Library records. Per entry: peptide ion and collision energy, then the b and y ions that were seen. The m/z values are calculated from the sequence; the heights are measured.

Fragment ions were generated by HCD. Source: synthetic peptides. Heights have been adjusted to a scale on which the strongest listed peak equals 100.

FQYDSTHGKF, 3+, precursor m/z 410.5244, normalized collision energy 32
x 166.086 intensity 81 ann y1+;
x 276.134 intensity 40 ann b2+;
x 294.181 intensity 40 ann y2+;
x 338.674 intensity 21 ann y6++;
x 351.203 intensity 50 ann y3+;
x 396.188 intensity 33 ann y7++;
x 477.719 intensity 31 ann y8++;
x 488.262 intensity 100 ann y4+;
x 532.743 intensity 18 ann b9++;
x 589.309 intensity 29 ann y5+;
x 676.341 intensity 70 ann y6+;
x 791.368 intensity 95 ann y7+

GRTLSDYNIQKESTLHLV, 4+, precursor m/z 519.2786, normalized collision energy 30
x 118.086 intensity 8 ann y1+;
x 214.130 intensity 4 ann b2+;
x 231.170 intensity 7 ann y2+;
x 258.150 intensity 4 ann b5++;
x 315.178 intensity 13 ann b3+;
x 315.664 intensity 3 ann b6++;
x 352.201 intensity 5 ann y9+++;
x 368.229 intensity 12 ann y3+;
x 397.196 intensity 5 ann b7++;
x 426.226 intensity 2 ann b11+++;
x 428.262 intensity 23 ann b4+;
x 454.217 intensity 3 ann b8++;
x 463.769 intensity 5 ann y8++;
x 481.313 intensity 7 ann y4+;
x 515.294 intensity 16 ann b5+;
x 527.798 intensity 14 ann y9++;
x 582.361 intensity 5 ann y5+;
x 584.340 intensity 21 ann y10++;
x 630.321 intensity 100 ann b6+;
x 641.362 intensity 31 ann y11++;
x 703.357 intensity 3 ann b12++;
x 722.893 intensity 9 ann y12++;
x 780.407 intensity 7 ann y13++;
x 793.384 intensity 18 ann b7+;
x 798.436 intensity 11 ann y7+;
x 823.923 intensity 3 ann y14++;
x 907.427 intensity 16 ann b8+;
x 926.531 intensity 9 ann y8+;
x 1054.589 intensity 2 ann y9+

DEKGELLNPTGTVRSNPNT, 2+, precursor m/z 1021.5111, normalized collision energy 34
x 234.108 intensity 2 ann y2+;
x 245.077 intensity 5 ann b2+;
x 331.161 intensity 19 ann y3+;
x 373.172 intensity 6 ann b3+;
x 430.193 intensity 15 ann b4+;
x 445.204 intensity 2 ann y4+;
x 532.236 intensity 1 ann y5+;
x 549.277 intensity 1 ann b10++;
x 559.236 intensity 34 ann b5+;
x 572.291 intensity 1 ann y11++;
x 672.320 intensity 26 ann b6+;
x 688.337 intensity 8 ann y6+;
x 785.404 intensity 21 ann b7+;
x 787.406 intensity 7 ann y7+;
x 856.434 intensity 3 ann b16++;
x 888.453 intensity 4 ann y8+;
x 899.447 intensity 18 ann b8+;
x 899.476 intensity 18 ann y17++;
x 945.475 intensity 13 ann y9+;
x 961.982 intensity 2 ann b18++;
x 963.998 intensity 2 ann y18++;
x 996.500 intensity 2 ann b9+;
x 1046.522 intensity 9 ann y10+;
x 1143.575 intensity 100 ann y11+;
x 1257.618 intensity 36 ann y12+;
x 1354.685 intensity 1 ann b13+;
x 1370.702 intensity 14 ann y13+;
x 1483.786 intensity 6 ann y14+

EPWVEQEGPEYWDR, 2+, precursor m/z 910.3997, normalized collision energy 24
x 175.119 intensity 11 ann y1+;
x 227.103 intensity 3 ann b2+;
x 290.146 intensity 18 ann y2+;
x 413.182 intensity 9 ann b3+;
x 476.225 intensity 33 ann y3+;
x 512.250 intensity 13 ann b4+;
x 526.228 intensity 1 ann y8++;
x 590.257 intensity 2 ann y9++;
x 639.289 intensity 21 ann y4+;
x 641.293 intensity 7 ann b5+;
x 654.778 intensity 3 ann y10++;
x 704.312 intensity 5 ann y11++;
x 768.331 intensity 2 ann y5+;
x 769.352 intensity 8 ann b6+;
x 797.352 intensity 24 ann y12++;
x 845.878 intensity 12 ann y13++;
x 865.384 intensity 36 ann y6+;
x 898.394 intensity 11 ann b7+;
x 922.405 intensity 100 ann y7+;
x 955.416 intensity 4 ann b8+;
x 1051.448 intensity 46 ann y8+;
x 1052.468 intensity 16 ann b9+;
x 1179.506 intensity 48 ann y9+;
x 1181.511 intensity 2 ann b10+;
x 1308.549 intensity 78 ann y10+;
x 1344.574 intensity 2 ann b11+;
x 1407.618 intensity 19 ann y11+;
x 1530.654 intensity 1 ann b12+;
x 1593.697 intensity 7 ann y12+;
x 1645.681 intensity 1 ann b13+

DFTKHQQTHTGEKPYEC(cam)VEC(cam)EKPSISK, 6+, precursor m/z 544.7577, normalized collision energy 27
x 147.113 intensity 21 ann y1+;
x 234.145 intensity 18 ann y2+;
x 263.103 intensity 16 ann b2+;
x 266.160 intensity 17 ann y5++;
x 315.156 intensity 4 ann b5++;
x 330.208 intensity 4 ann y6++;
x 347.229 intensity 4 ann y3+;
x 359.846 intensity 5 ann y9+++;
x 408.863 intensity 7 ann b10+++;
x 434.261 intensity 5 ann y4+;
x 446.213 intensity 5 ann y11+++;
x 474.745 intensity 25 ann y8++;
x 492.245 intensity 7 ann b4+;
x 531.314 intensity 67 ann y5+;
x 539.266 intensity 100 ann y9++;
x 545.934 intensity 36 ann b14+++;
x 562.268 intensity 20 ann b9++;
x 575.932 intensity 12 ann y14+++;
x 588.800 intensity 10 ann y10++;
x 600.288 intensity 6 ann b15+++;
x 629.304 intensity 23 ann b5+;
x 643.303 intensity 7 ann b16+++;
x 668.815 intensity 20 ann y11++;
x 680.652 intensity 18 ann y17+++;
x 696.646 intensity 15 ann b17+++;
x 714.334 intensity 12 ann y18+++;
x 733.337 intensity 15 ann y12++;
x 772.683 intensity 10 ann b19+++;
x 863.395 intensity 11 ann y14++

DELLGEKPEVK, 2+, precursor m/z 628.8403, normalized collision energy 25
x 147.113 intensity 23 ann y1+;
x 245.077 intensity 63 ann b2+;
x 246.181 intensity 20 ann y2+;
x 358.161 intensity 85 ann b3+;
x 375.224 intensity 1 ann y3+;
x 393.721 intensity 2 ann y7++;
x 450.263 intensity 23 ann y8++;
x 471.245 intensity 16 ann b4+;
x 472.277 intensity 23 ann y4+;
x 506.253 intensity 1 ann b9++;
x 506.806 intensity 50 ann y9++;
x 528.266 intensity 5 ann b5+;
x 571.327 intensity 16 ann y10++;
x 600.372 intensity 16 ann y5+;
x 657.309 intensity 9 ann b6+;
x 729.414 intensity 8 ann y6+;
x 785.404 intensity 2 ann b7+;
x 786.436 intensity 100 ann y7+;
x 899.520 intensity 44 ann y8+;
x 1011.499 intensity 16 ann b9+;
x 1012.604 intensity 9 ann y9+;
x 1110.568 intensity 15 ann b10+

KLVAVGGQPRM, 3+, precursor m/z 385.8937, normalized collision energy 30
x 150.058 intensity 2 ann y1+;
x 202.110 intensity 10 ann y3++;
x 242.186 intensity 3 ann b2+;
x 256.184 intensity 1 ann b5++;
x 266.139 intensity 1 ann y4++;
x 284.694 intensity 5 ann b6++;
x 306.159 intensity 3 ann y2+;
x 341.255 intensity 8 ann b3+;
x 403.212 intensity 100 ann y3+;
x 412.292 intensity 50 ann b4+;
x 511.360 intensity 18 ann b5+;
x 531.271 intensity 8 ann y4+;
x 568.382 intensity 8 ann b6+;
x 588.292 intensity 9 ann y5+;
x 625.403 intensity 8 ann b7+;
x 645.314 intensity 35 ann y6+;
x 744.382 intensity 1 ann y7+

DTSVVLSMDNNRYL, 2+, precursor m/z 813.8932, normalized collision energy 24
x 132.102 intensity 6 ann y1+;
x 217.082 intensity 5 ann b2+;
x 295.165 intensity 15 ann y2+;
x 304.114 intensity 11 ann b3+;
x 403.182 intensity 45 ann b4+;
x 451.266 intensity 9 ann y3+;
x 502.251 intensity 54 ann b5+;
x 565.309 intensity 12 ann y4+;
x 612.806 intensity 7 ann y10++;
x 615.335 intensity 27 ann b6+;
x 666.814 intensity 11 ann b12++;
x 679.352 intensity 19 ann y5+;
x 702.367 intensity 10 ann b7+;
x 794.379 intensity 37 ann y6+;
x 925.420 intensity 42 ann y7+;
x 1012.452 intensity 100 ann y8+;
x 1125.536 intensity 74 ann y9+;
x 1224.604 intensity 43 ann y10+